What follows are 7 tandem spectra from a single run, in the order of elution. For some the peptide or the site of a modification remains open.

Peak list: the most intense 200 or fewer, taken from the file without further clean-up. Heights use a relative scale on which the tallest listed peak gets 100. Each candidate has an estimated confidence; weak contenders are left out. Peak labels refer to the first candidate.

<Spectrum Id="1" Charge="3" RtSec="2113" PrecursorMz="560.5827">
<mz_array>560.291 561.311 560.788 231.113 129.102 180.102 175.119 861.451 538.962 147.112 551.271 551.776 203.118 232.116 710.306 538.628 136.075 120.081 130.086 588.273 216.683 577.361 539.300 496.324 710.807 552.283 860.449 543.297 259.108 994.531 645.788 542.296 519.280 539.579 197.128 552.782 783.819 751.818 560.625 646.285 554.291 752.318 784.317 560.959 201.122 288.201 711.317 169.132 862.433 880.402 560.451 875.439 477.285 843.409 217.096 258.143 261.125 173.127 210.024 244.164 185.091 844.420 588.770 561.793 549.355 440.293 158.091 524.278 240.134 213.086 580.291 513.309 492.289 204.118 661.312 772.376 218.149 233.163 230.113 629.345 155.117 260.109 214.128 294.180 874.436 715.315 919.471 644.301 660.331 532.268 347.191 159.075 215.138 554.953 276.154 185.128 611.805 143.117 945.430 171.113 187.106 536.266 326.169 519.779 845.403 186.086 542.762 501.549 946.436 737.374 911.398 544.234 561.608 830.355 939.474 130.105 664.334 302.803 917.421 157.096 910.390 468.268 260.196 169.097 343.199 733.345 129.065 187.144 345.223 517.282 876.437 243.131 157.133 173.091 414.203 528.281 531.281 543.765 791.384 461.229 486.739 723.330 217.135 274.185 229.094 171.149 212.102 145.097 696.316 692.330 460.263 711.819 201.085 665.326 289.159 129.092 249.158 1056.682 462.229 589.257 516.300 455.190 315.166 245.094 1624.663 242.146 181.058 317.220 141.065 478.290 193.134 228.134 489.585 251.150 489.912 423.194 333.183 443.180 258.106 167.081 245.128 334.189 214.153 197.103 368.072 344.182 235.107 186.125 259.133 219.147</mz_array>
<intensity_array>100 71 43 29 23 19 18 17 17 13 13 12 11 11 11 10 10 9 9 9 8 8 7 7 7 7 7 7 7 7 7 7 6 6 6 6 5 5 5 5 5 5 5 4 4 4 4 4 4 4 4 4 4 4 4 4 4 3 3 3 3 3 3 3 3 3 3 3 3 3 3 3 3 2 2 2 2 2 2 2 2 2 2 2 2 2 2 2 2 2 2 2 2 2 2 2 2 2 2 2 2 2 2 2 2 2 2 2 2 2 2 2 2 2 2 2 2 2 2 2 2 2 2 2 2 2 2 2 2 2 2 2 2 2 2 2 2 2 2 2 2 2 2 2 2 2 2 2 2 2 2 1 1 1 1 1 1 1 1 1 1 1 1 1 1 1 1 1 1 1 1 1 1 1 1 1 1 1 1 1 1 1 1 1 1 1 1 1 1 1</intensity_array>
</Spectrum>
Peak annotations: 129.102: y1-H2O | 130.086: y1-NH3 | 130.105: y1-H2O isotope | 147.112: y1 | 197.128: b2-CH4SO | 258.143: y2-H2O | 261.125: b2 | 276.154: y2 | 326.169: b3-CH4SO | 347.191: y3 | 461.229: y4 | 532.268: y5 | 588.273: y10++ | 588.770: y10++ isotope | 645.788: y11++ | 646.285: y11++ isotope | 661.312: y6 | 710.306: y12++ | 710.807: y12++ isotope | 783.819: y13++ | 784.317: y13++ isotope
Candidates:
#1 LM[+15.9949]EN[+0.9840]GRWDEANAEK, probability 0.90
Modifications: oxidation on M2 and deamidation on N4; From protein: Oxysterol-binding protein 1 (Osbp, Q3B7Z2)

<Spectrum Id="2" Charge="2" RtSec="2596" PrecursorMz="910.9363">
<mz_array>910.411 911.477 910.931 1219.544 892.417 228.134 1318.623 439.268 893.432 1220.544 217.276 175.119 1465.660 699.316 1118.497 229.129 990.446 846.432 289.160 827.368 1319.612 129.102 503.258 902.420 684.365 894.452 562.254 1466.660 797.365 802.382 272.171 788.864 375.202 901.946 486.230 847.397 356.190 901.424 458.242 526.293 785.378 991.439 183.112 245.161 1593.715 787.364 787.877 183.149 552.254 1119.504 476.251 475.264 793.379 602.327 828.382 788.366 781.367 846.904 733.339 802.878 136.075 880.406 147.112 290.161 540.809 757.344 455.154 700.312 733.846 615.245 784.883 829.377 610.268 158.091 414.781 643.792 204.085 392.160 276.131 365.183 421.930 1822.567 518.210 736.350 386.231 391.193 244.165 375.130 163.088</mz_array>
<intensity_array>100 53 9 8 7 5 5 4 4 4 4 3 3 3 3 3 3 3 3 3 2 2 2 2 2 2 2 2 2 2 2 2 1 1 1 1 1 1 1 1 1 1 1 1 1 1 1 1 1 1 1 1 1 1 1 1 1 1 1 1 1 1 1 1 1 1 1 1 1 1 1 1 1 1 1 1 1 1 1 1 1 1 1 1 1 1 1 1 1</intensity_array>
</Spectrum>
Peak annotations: 136.075: Y immonium | 158.091: y1-NH3 | 175.119: y1 | 228.134: b3 | 276.131: internal-QF | 356.190: b4 | 375.202: internal-VQF | 475.264: a5 | 476.251: internal-QFVT | 486.230: b5-NH3 | 503.258: b5 | 562.254: y5 | 602.327: b6 | 610.268: y10++ | 699.316: y6 | 733.339: y12++ | 733.846: y12++ isotope | 788.864: y13-NH3++ | 797.365: y13++ | 827.368: y7 | 846.904: y14++ | 901.946: p-H2O++ | 902.420: p-NH3++ | 910.931: p++ | 990.446: y8 | 1118.497: y9 | 1119.504: y9 isotope | 1219.544: y10 | 1220.544: y10 isotope | 1318.623: y11 | 1465.660: y12 | 1466.660: y12 isotope | 1593.715: y13
Candidates:
#1 GAVQFVTQYQHSS[+27.9949]GQR, probability 0.45
#2 GAVQFVTQYQHS[+27.9949]SGQR, probability 0.40
The doubt is over which residue is modified.
From protein: Protein transport protein Sec23A (Sec23a, Q01405)

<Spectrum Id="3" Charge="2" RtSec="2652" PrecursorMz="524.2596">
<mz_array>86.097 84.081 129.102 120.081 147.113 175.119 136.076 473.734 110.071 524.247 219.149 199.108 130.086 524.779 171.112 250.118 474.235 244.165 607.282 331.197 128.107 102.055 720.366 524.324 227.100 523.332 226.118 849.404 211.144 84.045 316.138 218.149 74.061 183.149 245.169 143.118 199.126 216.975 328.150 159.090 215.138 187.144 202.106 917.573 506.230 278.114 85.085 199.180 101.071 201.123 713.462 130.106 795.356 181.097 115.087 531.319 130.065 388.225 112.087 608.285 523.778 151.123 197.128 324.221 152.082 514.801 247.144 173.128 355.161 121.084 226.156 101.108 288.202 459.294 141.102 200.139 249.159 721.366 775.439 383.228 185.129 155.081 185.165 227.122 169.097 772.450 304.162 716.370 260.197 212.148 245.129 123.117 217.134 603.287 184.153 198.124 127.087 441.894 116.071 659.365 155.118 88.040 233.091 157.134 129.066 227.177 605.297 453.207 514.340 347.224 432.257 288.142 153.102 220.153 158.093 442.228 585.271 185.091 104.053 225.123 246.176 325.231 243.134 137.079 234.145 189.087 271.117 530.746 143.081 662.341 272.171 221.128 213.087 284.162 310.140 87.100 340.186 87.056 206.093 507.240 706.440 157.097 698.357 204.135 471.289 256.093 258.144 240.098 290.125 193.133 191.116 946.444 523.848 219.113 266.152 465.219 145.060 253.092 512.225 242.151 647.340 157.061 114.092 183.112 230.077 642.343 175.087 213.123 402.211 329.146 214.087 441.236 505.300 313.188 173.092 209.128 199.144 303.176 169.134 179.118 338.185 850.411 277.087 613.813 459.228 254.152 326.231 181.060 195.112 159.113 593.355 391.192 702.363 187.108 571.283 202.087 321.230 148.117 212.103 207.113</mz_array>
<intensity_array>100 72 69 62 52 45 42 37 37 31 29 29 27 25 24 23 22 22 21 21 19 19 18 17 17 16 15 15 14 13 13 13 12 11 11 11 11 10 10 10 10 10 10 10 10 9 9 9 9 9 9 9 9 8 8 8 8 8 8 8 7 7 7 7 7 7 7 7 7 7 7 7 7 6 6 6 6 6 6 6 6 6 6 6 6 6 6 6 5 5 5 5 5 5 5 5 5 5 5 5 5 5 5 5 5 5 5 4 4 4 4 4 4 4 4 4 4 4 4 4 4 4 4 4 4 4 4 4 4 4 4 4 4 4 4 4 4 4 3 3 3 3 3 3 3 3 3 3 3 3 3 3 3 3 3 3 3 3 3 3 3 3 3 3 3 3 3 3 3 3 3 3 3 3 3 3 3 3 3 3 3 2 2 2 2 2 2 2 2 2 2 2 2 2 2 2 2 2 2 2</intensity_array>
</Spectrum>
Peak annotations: 74.061: a1 | 84.045: E-H2O immonium | 86.097: L/I immonium | 87.100: L/I immonium isotope | 102.055: E immonium | 112.087: R-NH3 immonium | 158.093: y1-NH3 | 159.090: W immonium | 171.112: a2 | 175.119: y1 | 181.097: b2-H2O | 199.108: b2 | 304.162: y2 | 310.140: b3-H2O | 328.150: b3 | 340.186: internal-PEL | 441.236: b4 | 465.219: y7-NH3++ | 473.734: y7++ | 474.235: y7++ isotope | 506.230: y3 | 607.282: y4 | 608.285: y4 isotope | 720.366: y5 | 721.366: y5 isotope | 849.404: y6 | 850.411: y6 isotope
Candidates:
#1 TPELTW[+15.9949]ER, probability 0.90
Modifications: oxidation on W6

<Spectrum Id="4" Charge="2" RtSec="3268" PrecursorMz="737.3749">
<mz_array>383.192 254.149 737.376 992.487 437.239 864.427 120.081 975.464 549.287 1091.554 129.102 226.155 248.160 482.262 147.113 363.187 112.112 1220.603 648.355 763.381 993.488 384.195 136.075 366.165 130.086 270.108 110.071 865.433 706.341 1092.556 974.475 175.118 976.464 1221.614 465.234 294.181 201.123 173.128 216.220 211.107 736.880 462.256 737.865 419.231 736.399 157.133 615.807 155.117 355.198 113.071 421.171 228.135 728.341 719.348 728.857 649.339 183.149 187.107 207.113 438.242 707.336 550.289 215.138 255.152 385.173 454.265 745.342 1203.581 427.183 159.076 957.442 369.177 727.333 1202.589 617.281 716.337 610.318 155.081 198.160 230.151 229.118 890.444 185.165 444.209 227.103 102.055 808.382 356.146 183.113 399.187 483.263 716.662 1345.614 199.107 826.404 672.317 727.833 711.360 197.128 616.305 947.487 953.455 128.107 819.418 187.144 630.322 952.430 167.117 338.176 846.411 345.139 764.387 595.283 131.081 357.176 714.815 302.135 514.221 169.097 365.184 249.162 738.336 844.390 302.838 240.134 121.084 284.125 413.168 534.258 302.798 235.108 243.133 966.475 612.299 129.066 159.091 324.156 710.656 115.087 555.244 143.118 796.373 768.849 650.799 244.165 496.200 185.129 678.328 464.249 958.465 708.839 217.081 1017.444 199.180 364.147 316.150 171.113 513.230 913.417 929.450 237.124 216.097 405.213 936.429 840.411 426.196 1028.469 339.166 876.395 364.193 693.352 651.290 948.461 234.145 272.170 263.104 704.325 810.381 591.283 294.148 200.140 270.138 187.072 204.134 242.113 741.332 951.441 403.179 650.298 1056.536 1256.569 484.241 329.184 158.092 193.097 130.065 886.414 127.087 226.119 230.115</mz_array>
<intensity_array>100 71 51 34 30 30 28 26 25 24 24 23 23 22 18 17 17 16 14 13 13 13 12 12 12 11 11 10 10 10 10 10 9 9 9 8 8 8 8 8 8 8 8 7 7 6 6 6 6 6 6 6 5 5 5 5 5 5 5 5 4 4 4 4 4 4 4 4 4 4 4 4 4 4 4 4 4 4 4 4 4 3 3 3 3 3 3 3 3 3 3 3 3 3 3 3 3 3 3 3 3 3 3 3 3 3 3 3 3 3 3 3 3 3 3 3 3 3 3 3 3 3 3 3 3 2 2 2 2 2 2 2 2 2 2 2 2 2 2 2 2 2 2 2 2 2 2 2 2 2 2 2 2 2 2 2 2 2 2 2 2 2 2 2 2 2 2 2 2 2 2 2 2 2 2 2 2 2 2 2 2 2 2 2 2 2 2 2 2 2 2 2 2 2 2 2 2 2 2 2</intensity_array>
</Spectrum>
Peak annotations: 102.055: E immonium | 112.112: a1 | 129.102: y1-H2O | 130.086: y1-NH3 | 147.113: y1 | 169.097: internal-VS-H2O | 187.107: internal-VS | 200.140: internal-VQ-CO | 201.123: internal-EV-CO | 211.107: internal-EV-H2O | 217.081: internal-TD | 226.155: a2 | 228.135: internal-VQ | 229.118: internal-EV | 230.115: internal-QT | 230.151: y2-H2O | 237.124: b2-NH3 | 248.160: y2 | 249.162: y2 isotope | 254.149: b2 | 255.152: b2 isotope | 284.125: internal-DVS-H2O | 302.135: internal-DVS | 316.150: internal-TDV | 329.184: internal-VQT | 339.166: internal-EVQ-H2O | 345.139: internal-QTD | 355.198: a3 | 357.176: internal-EVQ | 363.187: y3 | 364.193: y3 isotope | 365.184: b3-H2O | 366.165: b3-NH3 | 383.192: b3 | 384.195: b3 isotope | 403.179: internal-TDVS | 444.209: internal-VQTD | 454.265: a4 | 462.256: y4 | 464.249: b4-H2O | 465.234: b4-NH3 | 482.262: b4 | 483.263: b4 isotope | 549.287: y5 | 550.289: y5 isotope | 610.318: b5 | 648.355: y6 | 693.352: b6-H2O | 711.360: b6 | 728.857: p-NH3++ | 737.376: p++ | 763.381: y7 | 764.387: y7 isotope | 808.382: b7-H2O | 846.411: y8-H2O | 864.427: y8 | 865.433: y8 isotope | 974.475: y9-H2O | 975.464: y9-NH3 | 976.464: y9-NH3 isotope | 992.487: y9 | 993.488: y9 isotope | 1091.554: y10 | 1092.556: y10 isotope | 1202.589: y11-H2O | 1203.581: y11-NH3 | 1220.603: y11 | 1221.614: y11 isotope
Candidates:
#1 [+26.0157]-INEVQTDVSVDTK, probability 0.80

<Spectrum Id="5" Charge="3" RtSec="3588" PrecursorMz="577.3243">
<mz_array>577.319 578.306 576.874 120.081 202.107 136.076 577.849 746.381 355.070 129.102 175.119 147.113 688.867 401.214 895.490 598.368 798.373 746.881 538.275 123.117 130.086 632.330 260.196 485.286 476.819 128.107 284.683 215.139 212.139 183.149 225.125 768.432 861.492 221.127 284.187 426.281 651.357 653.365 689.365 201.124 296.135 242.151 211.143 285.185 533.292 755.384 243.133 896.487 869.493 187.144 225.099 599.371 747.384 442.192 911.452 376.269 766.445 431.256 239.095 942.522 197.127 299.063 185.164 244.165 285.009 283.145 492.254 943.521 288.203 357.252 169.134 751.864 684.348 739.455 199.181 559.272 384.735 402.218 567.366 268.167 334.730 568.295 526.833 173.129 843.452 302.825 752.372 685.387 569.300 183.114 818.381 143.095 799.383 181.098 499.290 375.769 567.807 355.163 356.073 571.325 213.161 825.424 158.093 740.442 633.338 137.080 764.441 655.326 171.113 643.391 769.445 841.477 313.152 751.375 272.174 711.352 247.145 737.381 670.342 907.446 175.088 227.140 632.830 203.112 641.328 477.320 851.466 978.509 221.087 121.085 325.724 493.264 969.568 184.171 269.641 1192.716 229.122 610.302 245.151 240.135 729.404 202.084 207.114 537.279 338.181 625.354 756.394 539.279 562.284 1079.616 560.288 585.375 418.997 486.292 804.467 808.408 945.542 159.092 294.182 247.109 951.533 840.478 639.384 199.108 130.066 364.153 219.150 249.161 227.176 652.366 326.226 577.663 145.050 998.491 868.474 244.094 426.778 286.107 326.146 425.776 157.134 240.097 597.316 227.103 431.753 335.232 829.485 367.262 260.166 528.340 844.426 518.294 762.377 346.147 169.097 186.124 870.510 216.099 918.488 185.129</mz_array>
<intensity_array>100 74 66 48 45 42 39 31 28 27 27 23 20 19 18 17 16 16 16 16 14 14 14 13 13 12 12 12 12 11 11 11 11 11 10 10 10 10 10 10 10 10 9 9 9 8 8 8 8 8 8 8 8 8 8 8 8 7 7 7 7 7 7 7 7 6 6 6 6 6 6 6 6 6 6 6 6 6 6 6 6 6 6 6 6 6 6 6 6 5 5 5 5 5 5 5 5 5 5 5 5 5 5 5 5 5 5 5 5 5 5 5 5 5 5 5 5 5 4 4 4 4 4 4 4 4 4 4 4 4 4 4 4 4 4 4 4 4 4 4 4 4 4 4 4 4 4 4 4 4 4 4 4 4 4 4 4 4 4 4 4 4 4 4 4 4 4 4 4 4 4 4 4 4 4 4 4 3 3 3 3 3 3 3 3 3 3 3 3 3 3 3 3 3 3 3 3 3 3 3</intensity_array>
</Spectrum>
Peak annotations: 128.107: a1 | 158.093: y1-NH3 | 175.119: y1 | 221.127: b3++ | 269.641: y4++ | 401.214: y3 | 402.218: y3 isotope | 431.256: y7++ | 538.275: y4 | 539.279: y4 isotope | 571.325: p-H2O+++ | 639.384: b5 | 651.357: y5 | 652.366: y5 isotope | 764.441: y6 | 768.432: b6 | 851.466: b7-H2O | 861.492: y7 | 1079.616: b9
Candidates:
#1 [+42.0106]-LREVVETPLLHPER, probability 0.30

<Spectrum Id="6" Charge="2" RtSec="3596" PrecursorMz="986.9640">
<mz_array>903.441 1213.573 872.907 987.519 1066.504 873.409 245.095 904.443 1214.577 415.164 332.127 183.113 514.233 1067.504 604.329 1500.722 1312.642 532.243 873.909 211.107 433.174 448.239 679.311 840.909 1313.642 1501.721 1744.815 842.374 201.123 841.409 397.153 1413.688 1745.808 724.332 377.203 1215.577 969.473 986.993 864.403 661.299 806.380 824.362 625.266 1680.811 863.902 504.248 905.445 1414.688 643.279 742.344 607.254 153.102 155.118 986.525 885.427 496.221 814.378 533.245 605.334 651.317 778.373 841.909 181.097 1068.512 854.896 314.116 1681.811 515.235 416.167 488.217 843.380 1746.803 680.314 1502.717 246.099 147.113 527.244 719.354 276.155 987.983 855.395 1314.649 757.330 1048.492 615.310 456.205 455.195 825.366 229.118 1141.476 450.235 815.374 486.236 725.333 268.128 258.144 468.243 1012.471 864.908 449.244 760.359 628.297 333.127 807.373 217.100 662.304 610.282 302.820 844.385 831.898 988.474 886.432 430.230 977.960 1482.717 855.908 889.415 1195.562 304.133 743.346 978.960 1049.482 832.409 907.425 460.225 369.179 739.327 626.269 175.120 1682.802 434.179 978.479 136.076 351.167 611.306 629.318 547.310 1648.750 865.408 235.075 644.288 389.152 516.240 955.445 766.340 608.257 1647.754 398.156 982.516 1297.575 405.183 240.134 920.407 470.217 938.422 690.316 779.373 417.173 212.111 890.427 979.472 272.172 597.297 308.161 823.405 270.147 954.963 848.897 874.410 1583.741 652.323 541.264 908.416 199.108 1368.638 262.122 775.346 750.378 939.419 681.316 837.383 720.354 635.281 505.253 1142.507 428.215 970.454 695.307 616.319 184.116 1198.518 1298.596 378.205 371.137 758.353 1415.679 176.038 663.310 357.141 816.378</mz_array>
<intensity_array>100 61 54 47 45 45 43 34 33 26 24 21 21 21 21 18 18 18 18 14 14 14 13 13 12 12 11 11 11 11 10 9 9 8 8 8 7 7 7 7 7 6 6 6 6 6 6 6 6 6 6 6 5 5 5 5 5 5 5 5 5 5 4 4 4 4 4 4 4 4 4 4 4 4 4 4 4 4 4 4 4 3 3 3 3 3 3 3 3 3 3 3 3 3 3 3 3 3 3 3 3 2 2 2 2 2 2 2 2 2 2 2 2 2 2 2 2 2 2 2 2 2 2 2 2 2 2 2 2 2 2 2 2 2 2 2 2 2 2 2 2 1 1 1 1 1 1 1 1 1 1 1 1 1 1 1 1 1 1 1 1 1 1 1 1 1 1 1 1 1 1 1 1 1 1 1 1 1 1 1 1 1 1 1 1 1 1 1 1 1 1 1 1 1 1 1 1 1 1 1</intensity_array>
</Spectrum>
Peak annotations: 136.076: Y immonium | 147.113: y1 | 201.123: a2 | 211.107: b2-H2O | 212.111: b2-H2O isotope | 217.100: internal-PM[+15.9949]-CO | 229.118: b2 | 235.075: internal-M[+15.9949]S | 245.095: internal-PM[+15.9949] | 246.099: internal-PM[+15.9949] isotope | 258.144: y2-H2O | 276.155: y2 | 308.161: b3-H2O | 314.116: internal-PM[+15.9949]S-H2O | 332.127: internal-PM[+15.9949]S | 333.127: internal-PM[+15.9949]S isotope | 357.141: internal-PSDG | 377.203: y3 | 378.205: y3 isotope | 430.230: y4-H2O | 433.174: internal-PM[+15.9949]ST | 434.179: internal-PM[+15.9949]ST isotope | 448.239: y4 | 449.244: y4 isotope | 455.195: b4-H2O | 456.205: internal-PSDGV | 527.244: internal-PSDGVA | 532.243: internal-PM[+15.9949]STV | 533.245: internal-PM[+15.9949]STV isotope | 547.310: y5 | 604.329: y6 | 605.334: y6 isotope | 643.279: b6-H2O | 679.311: internal-PM[+15.9949]STVF | 680.314: internal-PM[+15.9949]STVF isotope | 681.316: internal-PM[+15.9949]STVF 2nd isotope | 719.354: y7 | 720.354: y7 isotope | 742.344: b7-H2O | 743.346: b7-H2O isotope | 760.359: b7 | 840.909: y16-CH4SO++ | 841.409: y16-CH4SO++ isotope | 841.909: y16-CH4SO++ 2nd isotope | 863.902: y16-H2O++ | 864.403: y16-H2O++ isotope | 864.908: y16-H2O++ 2nd isotope | 865.408: y16-H2O++ 3rd isotope | 872.907: y16++ | 873.409: y16++ isotope | 873.909: y16++ 2nd isotope | 874.410: y16++ 3rd isotope | 885.427: y9-H2O | 886.432: y9-H2O isotope | 889.415: b8-H2O | 903.441: y9 | 904.443: y9 isotope | 905.445: y9 2nd isotope | 907.425: b8 | 954.963: p-CH4SO++ | 977.960: p-H2O++ | 1048.492: y10-H2O | 1049.482: y10-NH3 | 1066.504: y10 | 1067.504: y10 isotope | 1068.512: y10 2nd isotope | 1195.562: y11-H2O | 1213.573: y11 | 1214.577: y11 isotope | 1215.577: y11 2nd isotope | 1312.642: y12 | 1313.642: y12 isotope | 1314.649: y12 2nd isotope | 1413.688: y13 | 1414.688: y13 isotope | 1482.717: y14-H2O | 1500.722: y14 | 1501.721: y14 isotope | 1502.717: y14 2nd isotope | 1647.754: y15 | 1648.750: y15 isotope | 1680.811: y16-CH4SO | 1681.811: y16-CH4SO isotope | 1682.802: y16-CH4SO 2nd isotope | 1744.815: y16 | 1745.808: y16 isotope | 1746.803: y16 2nd isotope
Candidates:
#1 [+42.0106]-SVPM[+15.9949]STVFYPSDGVATEK, probability 0.75

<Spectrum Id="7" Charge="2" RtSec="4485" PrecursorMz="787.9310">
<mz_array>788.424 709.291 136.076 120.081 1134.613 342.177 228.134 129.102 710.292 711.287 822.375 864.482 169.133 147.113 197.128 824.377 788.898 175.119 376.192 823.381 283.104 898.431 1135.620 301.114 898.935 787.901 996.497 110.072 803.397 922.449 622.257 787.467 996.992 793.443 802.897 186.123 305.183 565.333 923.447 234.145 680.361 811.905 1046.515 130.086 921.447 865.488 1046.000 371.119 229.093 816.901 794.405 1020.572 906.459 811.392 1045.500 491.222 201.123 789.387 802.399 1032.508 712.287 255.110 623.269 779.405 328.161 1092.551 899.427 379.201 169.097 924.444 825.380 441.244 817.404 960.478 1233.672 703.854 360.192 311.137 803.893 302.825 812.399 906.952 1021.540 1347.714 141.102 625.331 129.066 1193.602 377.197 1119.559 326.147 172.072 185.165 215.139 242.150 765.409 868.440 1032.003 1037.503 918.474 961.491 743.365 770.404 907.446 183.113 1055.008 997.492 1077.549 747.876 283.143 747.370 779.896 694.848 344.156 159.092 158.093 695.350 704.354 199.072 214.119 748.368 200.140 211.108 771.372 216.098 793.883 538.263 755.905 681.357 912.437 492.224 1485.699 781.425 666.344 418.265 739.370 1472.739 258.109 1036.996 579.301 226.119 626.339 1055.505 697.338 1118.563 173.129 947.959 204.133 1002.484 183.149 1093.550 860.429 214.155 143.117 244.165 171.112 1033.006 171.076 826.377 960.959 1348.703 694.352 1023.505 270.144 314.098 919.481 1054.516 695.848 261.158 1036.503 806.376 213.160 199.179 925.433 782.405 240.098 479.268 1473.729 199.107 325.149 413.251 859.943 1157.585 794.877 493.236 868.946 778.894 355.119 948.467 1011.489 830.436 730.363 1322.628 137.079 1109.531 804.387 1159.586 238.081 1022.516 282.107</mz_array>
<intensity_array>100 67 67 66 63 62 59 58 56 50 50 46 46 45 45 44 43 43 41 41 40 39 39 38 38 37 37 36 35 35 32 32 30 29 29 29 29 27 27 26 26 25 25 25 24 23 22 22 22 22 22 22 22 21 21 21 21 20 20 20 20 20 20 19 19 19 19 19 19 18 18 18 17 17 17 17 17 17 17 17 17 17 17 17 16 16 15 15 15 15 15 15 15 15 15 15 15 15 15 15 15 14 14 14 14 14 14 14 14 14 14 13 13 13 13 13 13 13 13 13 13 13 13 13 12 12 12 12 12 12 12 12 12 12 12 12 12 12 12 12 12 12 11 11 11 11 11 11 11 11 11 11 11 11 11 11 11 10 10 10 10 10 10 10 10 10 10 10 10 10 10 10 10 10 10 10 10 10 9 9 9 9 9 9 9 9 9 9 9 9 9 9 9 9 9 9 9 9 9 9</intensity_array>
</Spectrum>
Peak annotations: 120.081: F immonium | 129.102: y1-H2O | 130.086: y1-NH3 | 147.113: y1 | 200.140: a2 | 211.108: b2-NH3 | 228.134: b2 | 234.145: y2 | 305.183: y3 | 325.149: b3-NH3 | 328.161: internal-NNV | 342.177: b3 | 413.251: a4 | 418.265: y4 | 441.244: b4 | 538.263: b5-NH3 | 565.333: y5 | 579.301: b10++ | 680.361: y6 | 694.352: b6-NH3 | 793.443: y7 | 864.482: y8 | 865.488: y8 isotope | 1020.572: y9 | 1134.613: y10 | 1135.620: y10 isotope | 1157.585: b10 | 1233.672: y11 | 1347.714: y12
Candidates:
#1 INNVNK[+27.9949]ALDFIASK, probability 0.90
Modifications: formylation on K6; From protein: Alpha-actinin-4 (Actn4, P57780)

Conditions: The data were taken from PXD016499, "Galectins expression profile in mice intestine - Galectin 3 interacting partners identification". The sample was obtained from Mus musculus. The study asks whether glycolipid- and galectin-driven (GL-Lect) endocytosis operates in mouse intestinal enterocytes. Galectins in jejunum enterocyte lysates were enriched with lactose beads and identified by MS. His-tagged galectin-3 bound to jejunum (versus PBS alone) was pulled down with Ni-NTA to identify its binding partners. Recorded for this sample: strain: C57BL/6; material: jejunum enterocytes. Proteins were proteolysed with trypsin. Fragmentation = HCD.